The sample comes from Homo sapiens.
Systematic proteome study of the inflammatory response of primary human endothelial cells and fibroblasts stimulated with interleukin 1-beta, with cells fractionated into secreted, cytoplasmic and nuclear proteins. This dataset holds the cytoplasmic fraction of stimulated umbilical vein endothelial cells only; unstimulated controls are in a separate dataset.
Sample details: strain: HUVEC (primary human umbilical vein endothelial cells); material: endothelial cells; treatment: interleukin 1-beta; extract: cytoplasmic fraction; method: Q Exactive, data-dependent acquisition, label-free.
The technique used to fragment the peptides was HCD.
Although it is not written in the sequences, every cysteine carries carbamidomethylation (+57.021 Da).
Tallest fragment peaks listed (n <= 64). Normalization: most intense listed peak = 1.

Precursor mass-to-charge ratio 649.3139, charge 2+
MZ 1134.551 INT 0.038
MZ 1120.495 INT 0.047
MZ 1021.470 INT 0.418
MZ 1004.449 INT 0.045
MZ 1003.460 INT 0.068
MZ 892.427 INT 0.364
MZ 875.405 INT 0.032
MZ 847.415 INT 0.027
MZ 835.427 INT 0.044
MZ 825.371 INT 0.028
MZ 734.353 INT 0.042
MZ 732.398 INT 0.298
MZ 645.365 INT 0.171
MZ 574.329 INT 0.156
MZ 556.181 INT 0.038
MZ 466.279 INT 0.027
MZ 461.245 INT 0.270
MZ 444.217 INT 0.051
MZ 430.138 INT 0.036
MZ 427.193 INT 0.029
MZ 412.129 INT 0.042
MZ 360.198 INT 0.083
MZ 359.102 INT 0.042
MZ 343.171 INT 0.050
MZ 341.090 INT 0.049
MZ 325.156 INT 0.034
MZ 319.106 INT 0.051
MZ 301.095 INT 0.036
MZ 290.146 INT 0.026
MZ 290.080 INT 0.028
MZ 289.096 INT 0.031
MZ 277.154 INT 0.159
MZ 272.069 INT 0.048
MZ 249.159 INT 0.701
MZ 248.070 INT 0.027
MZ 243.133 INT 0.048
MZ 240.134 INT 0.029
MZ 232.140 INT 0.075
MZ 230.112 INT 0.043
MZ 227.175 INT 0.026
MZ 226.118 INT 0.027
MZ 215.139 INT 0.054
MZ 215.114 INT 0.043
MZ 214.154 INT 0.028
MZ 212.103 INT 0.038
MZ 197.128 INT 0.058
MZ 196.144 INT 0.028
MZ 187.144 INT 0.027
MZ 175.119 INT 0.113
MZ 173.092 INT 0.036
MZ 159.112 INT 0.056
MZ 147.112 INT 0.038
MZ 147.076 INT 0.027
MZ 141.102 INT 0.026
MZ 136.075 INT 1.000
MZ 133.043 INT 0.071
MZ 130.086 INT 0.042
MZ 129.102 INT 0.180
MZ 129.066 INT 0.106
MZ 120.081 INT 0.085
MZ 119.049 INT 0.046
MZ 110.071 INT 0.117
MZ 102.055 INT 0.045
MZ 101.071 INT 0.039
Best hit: YLECSALTQRG
Estimated probability: 99%
Lower-ranked matches: none in contention
Chemical formula: C54H88N16O19S | Monoisotopic mass: 1296.6132 Da | Matched intensity: 75% | Backbone bonds with an ion: 9 of 10 | Residues the ladder does not order: R10-G11
Fragment ions:
232.14  y2
360.20  y3
461.25  y4
574.33  y5
645.37  y6
732.40  y7
892.43  y8
1021.47  y9
1134.55  y10
277.15  b2
215.11  y2-NH3
343.17  y3-NH3
444.22  y4-NH3
875.41  y8-NH3
1003.46  y9-H2O
1004.45  y9-NH3
249.16  a2
187.14  int LT-CO
197.13  int LT-H2O
212.10  int TQ-H2O
215.14  int LT
230.11  int TQ
243.13  int LE
248.07  int CS
272.07  int EC-H2O
290.08  int EC
301.10  int CSA-H2O
319.11  int CSA
101.07  imm(Q)
102.06  imm(E)
133.04  imm(C(cam))
136.08  imm(Y)